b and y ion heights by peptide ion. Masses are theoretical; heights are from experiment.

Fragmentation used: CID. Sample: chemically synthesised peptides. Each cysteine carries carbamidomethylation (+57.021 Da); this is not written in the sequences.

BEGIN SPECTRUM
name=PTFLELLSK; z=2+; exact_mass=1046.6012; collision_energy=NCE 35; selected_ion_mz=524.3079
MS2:
199.108,16 "b2"
234.145,7 "y2"
295.181,1 "y5++"
346.176,7 "b3"
347.229,7 "y3"
351.723,1 "y6++"
425.258,2 "y7++"
459.260,6 "b4"
460.313,14 "y4"
475.781,1 "y8++"
588.303,7 "b5"
589.356,23 "y5"
701.387,7 "b6"
702.440,28 "y6"
814.471,7 "b7"
849.508,100 "y7"
901.503,2 "b8"
950.556,25 "y8"
END SPECTRUM

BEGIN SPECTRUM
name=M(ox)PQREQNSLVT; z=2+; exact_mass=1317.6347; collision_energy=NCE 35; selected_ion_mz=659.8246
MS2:
219.134,1 "y2"
245.095,1 "b2"
329.652,1 "b5++"
332.218,1 "y3"
373.154,1 "b3"
393.682,1 "b6++"
419.250,1 "y4"
450.703,1 "b7++"
473.751,1 "y8++"
494.219,6 "b8++"
529.255,2 "b4"
533.293,4 "y5"
550.761,40 "b9++"
586.307,7 "y10++"
600.296,100 "b10++"
786.356,5 "b6"
790.394,1 "y7"
900.399,2 "b7"
946.495,1 "y8"
987.431,2 "b8"
1074.554,1 "y9"
1100.515,7 "b9"
1199.584,1 "b10"
END SPECTRUM

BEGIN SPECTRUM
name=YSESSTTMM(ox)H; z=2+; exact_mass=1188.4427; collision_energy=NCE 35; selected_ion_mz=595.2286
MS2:
251.103,30 "b2"
303.112,8 "y2"
362.144,42 "y6++"
380.145,12 "b3"
405.660,2 "y7++"
434.153,25 "y3"
467.177,28 "b4"
470.181,15 "y8++"
513.697,9 "y9++"
535.200,48 "y4"
554.209,24 "b5"
636.248,47 "y5"
655.257,9 "b6"
723.280,58 "y6"
756.305,7 "b7"
810.312,100 "y7"
887.345,6 "b8"
939.355,84 "y8"
1026.387,19 "y9"
1034.380,17 "b9"
END SPECTRUM

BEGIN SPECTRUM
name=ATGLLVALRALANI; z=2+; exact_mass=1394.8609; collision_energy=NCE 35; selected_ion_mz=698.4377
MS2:
230.114,1 "b3"
246.145,6 "y2"
317.182,21 "y3"
343.198,3 "b4"
421.266,1 "y8++"
430.266,3 "y4"
448.290,1 "b9++"
456.282,4 "b5"
483.808,4 "b10++"
501.303,4 "y5"
527.343,4 "y10++"
540.350,19 "b11++"
555.350,7 "b6"
575.869,22 "b12++"
612.395,4 "y12++"
626.387,7 "b7"
632.890,24 "b13++"
657.404,9 "y6"
739.471,6 "b8"
770.488,6 "y7"
841.525,8 "y8"
895.572,16 "b9"
940.594,5 "y9"
966.609,15 "b10"
1053.678,3 "y10"
1079.693,100 "b11"
1150.731,30 "b12"
1166.762,1 "y11"
1223.783,1 "y12"
1264.774,1 "b13"
END SPECTRUM